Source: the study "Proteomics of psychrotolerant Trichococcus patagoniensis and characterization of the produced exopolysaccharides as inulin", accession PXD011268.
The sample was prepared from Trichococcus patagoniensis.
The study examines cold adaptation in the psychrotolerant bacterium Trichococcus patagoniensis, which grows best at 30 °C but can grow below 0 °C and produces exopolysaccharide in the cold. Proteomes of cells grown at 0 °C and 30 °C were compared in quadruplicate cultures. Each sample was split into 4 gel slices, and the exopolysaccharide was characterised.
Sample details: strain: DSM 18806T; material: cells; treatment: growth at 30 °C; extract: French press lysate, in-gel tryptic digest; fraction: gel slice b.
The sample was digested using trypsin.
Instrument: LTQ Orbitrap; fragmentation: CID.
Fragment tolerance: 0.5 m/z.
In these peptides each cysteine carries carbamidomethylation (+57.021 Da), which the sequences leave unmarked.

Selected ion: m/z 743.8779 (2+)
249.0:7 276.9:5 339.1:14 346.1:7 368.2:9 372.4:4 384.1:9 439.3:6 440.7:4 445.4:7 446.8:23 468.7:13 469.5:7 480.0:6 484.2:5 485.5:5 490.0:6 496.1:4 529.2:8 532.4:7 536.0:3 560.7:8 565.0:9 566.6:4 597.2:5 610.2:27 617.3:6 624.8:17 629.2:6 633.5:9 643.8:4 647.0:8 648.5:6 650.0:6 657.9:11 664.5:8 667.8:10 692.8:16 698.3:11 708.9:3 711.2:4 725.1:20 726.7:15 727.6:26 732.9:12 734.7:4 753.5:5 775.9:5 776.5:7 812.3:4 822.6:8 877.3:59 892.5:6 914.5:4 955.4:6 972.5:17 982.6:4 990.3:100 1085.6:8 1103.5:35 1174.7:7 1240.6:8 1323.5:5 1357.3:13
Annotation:
- y10, 990.3
- y9, 877.3
- y11, 1103.5
- b5, 610.2
- y12-H2O²⁺, 624.8
- b3, 384.1
- y7-H2O, 629.2
- y9²⁺, 439.3
- b8, 955.4
- p-H2O²⁺, 734.7
- a7, 812.3
- b6, 711.2
Possible sequences:
#1 YGYILTEN(+0.98)GTGAVK | 98%
Formula: C67H103N15O23; Calculated monoisotopic mass: 1485.7351 Da; Bond coverage: 5 of 13; Source protein: Mannose-1-phosphate guanylyltransferase (C8U37_10250, A0A2T5IQ47); Residues: 156-169; Protein's organism: Trichococcus patagoniensis; Order taken from the database: Y1-Y3, E7-N8, G9-K14